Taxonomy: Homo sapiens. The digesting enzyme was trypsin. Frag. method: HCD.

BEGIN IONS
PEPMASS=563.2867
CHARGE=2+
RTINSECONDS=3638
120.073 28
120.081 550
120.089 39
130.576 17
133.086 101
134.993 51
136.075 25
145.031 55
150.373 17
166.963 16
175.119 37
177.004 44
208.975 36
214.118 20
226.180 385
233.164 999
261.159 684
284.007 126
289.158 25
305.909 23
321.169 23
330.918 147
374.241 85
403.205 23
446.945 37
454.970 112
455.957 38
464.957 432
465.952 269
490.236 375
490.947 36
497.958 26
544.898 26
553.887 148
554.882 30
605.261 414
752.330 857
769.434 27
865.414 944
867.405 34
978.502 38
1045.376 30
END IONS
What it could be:
* FLLFDSNNR (99%)
PTMs: none
Measured neutral mass: 1124.559 Da
Order not shown by the fragments: none
What each peak is: immonium F = 120.081 | y1 = 175.119 | a2 = 233.164 | b2 = 261.159 | y2 = 289.158 | b3 = 374.241 | y3 = 403.205 | y4 = 490.236 | y5 = 605.261 | y6 = 752.330 | y7 = 865.414 | y8 = 978.502